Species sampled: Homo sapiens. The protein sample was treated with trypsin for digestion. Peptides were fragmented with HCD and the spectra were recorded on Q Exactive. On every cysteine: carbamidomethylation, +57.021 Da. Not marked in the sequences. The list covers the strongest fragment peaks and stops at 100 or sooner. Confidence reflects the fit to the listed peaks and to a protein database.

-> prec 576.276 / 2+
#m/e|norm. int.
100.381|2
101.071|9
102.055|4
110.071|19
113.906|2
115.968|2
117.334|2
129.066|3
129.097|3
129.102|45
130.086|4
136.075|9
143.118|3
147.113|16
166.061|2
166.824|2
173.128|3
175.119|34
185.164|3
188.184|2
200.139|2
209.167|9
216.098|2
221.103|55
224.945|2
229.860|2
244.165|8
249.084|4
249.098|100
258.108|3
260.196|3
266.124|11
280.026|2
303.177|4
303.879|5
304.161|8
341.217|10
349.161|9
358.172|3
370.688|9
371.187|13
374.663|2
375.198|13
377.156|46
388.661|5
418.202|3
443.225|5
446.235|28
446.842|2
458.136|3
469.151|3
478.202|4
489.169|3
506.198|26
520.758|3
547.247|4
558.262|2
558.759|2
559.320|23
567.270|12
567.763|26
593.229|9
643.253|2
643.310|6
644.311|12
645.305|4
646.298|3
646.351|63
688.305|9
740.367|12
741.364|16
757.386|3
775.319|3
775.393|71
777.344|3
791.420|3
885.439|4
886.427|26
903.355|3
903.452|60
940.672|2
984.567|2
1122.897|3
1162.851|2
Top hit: (pyro)-QHQESLAAER (confident, 99%)
PTMs: cyclisation to pyroglutamate on the N-terminus
Chemical formula: C47H74N16O18
Monoisotopic mass: 1150.5367 Da
Share of listed intensity explained: 71%
Bond coverage: 9 of 9
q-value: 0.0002
From protein: FH1/FH2 domain-containing protein 3 (FHOD3, Q2V2M9)
Species: Homo sapiens
Measured neutral mass: 1150.537 Da
Fragment annotation:
101.071: Imm-Q
102.055: Imm-E
110.071: Imm-H
175.119: y1
221.103: a2
249.098: b2
258.108: internal QE
266.124: internal HQ
304.161: y2
349.161: a3
358.172: y3-NH3
375.198: y3
377.156: b3
443.225: y8-H2O^2+
446.235: y4
478.202: a4
489.169: b4-NH3
506.198: b4
520.758: y9^2+
559.320: y5
567.270: p-H2O^2+
567.763: p-NH3^2+
593.229: b5
646.351: y6
688.305: b6-H2O
757.386: y7-H2O
775.393: y7
777.344: b7
885.439: y8-H2O
886.427: y8-NH3
903.452: y8